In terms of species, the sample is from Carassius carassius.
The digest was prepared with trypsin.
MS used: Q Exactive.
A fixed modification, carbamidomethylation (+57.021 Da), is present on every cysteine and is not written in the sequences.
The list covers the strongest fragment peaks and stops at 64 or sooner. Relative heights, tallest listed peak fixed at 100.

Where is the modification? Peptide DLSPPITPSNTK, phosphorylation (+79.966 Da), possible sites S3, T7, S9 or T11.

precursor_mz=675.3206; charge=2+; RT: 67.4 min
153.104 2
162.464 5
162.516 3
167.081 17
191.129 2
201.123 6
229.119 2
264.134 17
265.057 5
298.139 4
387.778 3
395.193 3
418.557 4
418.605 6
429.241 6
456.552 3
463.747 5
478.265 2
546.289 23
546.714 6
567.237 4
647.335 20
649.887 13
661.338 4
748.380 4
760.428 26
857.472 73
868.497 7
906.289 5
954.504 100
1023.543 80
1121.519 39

A fit to y6 at 647.335, y7 at 760.428 and y8 at 857.472 is obtained with S3 and not with T7. Agreement with y5 at 546.289, y7 at 760.428 and y8 at 857.472 is found for S3 but not for S9. Putting the modification on S3 matches y5 at 546.289, y7 at 760.428 and y8 at 857.472; putting it on T11 does not. Modification site S3, peptide DLS[Phospho]PPITPSNTK.

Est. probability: 0.99
Matched peaks:
* 546.289 = y5
* 647.335 = y6 +T
* 760.428 = y7 +I
* 857.472 = y8 +P
* 429.241 = y8(2+)
* 1121.519 = y10 +S[Phospho]P
* 229.119 = b2 +DL
* 1023.543 = y10-H3PO4
* 298.139 = b3-H3PO4
* 395.193 = b4-H3PO4
* 201.123 = a2
* 265.057 = int S[Phospho]P